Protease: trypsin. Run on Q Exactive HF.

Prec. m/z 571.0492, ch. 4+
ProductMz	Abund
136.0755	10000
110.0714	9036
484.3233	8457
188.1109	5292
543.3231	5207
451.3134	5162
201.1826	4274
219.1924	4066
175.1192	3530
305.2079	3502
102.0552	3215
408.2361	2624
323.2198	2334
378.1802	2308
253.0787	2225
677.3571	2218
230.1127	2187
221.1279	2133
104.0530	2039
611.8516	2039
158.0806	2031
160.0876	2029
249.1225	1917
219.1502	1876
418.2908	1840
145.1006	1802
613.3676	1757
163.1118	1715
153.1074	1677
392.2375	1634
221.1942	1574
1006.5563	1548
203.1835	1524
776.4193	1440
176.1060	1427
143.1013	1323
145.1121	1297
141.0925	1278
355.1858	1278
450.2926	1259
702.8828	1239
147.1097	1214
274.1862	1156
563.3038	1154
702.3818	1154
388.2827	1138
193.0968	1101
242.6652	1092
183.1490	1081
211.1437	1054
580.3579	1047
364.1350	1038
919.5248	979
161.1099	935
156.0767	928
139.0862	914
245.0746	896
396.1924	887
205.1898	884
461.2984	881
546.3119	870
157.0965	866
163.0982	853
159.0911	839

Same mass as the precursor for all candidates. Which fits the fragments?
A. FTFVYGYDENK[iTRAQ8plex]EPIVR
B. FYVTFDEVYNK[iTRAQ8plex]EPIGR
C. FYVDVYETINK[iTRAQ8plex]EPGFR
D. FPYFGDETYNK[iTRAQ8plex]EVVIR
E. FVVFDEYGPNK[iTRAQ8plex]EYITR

(A)

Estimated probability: 0.99
Fragment annotation:
E immonium	102.0552
Y immonium	136.0755
y1	175.1192
a2	221.1279
y4²⁺	242.6652
b2	249.1225
y2	274.1862
b3-H2O	378.1802
b3	396.1924
y4	484.3233
y7²⁺	580.3579
y5	613.3676
y9²⁺	702.3818
y9²⁺ iso1	702.8828